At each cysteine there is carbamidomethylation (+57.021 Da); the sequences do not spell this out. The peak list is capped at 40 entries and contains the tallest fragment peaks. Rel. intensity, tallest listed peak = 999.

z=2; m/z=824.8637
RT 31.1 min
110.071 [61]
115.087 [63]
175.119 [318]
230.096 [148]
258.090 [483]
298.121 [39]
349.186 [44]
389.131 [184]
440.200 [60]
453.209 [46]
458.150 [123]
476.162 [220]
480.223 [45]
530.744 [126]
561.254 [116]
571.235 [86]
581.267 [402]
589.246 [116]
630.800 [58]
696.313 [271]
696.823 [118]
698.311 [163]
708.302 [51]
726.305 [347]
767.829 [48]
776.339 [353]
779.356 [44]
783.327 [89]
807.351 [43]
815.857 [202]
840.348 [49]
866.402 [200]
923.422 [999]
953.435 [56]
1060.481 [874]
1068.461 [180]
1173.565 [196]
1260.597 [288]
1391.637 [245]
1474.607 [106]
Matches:
#1 PCMSLHGGIDQYDR: 0.99
Modifications: only the fixed ones; Elemental formula: C68H105N21O23S2; Calculated mass: 1647.7134 Da; Bond coverage: 12 of 13; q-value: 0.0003; From protein: Probable ATP-dependent RNA helicase DDX46 (DDX46, Q7L014); Location: 645-658; Protein's organism: Homo sapiens; Neutral mass: 1647.713 Da; Peptide ends: one end was not made by the enzyme
Peak annotations: 110.071 H immonium, 175.119 y1, 230.096 a2, 258.090 b2, 389.131 b3, 453.209 y3, 458.150 b4-H2O, 476.162 b4, 530.744 y9(2+), 561.254 a5, 571.235 b5-H2O, 581.267 y4, 589.246 b5, 630.800 y11(2+), 698.311 a6, 726.305 b6, 767.829 y13-NH3(2+), 776.339 y13(2+), 783.327 b7, 815.857 parent-H2O(2+), 840.348 b8, 866.402 y7, 923.422 y8, 953.435 b9, 1060.481 y9, 1068.461 b10, 1173.565 y10, 1260.597 y11, 1391.637 y12, 1474.607 b13

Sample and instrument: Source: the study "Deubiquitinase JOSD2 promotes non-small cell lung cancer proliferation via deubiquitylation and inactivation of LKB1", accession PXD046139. Sample organism: Homo sapiens. The study asks how the deubiquitinase JOSD2 promotes non-small cell lung cancer growth, and it identifies LKB1 as a substrate whose kinase activity JOSD2 suppresses. Enzyme used for proteolysis: trypsin. Instrument used: Q Exactive Plus. Fragmentation used: HCD.